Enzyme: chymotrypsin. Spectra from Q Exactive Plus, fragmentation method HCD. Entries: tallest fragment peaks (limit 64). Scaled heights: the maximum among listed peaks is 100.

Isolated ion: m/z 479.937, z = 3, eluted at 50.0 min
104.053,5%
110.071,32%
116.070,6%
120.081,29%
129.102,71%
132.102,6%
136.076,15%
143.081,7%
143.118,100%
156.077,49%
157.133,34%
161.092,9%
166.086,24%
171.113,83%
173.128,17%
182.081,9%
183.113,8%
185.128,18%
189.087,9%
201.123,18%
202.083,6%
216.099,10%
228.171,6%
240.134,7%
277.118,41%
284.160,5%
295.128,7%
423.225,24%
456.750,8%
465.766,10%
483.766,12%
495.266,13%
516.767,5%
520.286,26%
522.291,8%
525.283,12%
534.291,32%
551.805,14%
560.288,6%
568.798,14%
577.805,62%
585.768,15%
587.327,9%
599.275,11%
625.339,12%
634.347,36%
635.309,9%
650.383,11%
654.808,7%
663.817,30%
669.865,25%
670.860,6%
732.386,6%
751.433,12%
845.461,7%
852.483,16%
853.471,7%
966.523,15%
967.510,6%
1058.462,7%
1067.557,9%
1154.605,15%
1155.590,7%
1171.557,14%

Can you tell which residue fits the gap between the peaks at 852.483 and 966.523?
It works out to 114.040, which fits asparagine (N) (residue mass 114.043).

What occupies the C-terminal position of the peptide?
F, phenylalanine.

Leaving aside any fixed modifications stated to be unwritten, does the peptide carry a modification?
None to report.

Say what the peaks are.
120.08 -> F immonium; 143.12 -> a_2; 157.13 -> AL-28 internal; 161.09 -> ST-28 internal; 166.09 -> y_1; 171.11 -> b_2; 173.13 -> LS-28 internal; 183.11 -> LS-18 internal; 185.13 -> AL internal; 189.09 -> ST internal; 201.12 -> LS internal; 216.10 -> TN internal; 228.17 -> KV internal; 277.12 -> y_2-18; 295.13 -> y_2; 423.23 -> y_3; 483.77 -> y_8^2+; 522.29 -> y_4; 525.28 -> y_9-18^2+; 534.29 -> y_9^2+; 568.80 -> y_10-18^2+; 577.81 -> y_10^2+; 625.34 -> y_11-18^2+; 634.35 -> y_11^2+; 650.38 -> y_5; 669.87 -> y_12^2+; 751.43 -> y_6; 852.48 -> y_7; 966.52 -> y_8; 1154.61 -> y_10

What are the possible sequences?
VALSTNTTKVKEF
Estimated confidence: 0.99

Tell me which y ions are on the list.
y1, y2, y3, y4, y5, y6, y7, y8, y9, y10, y11 and y12.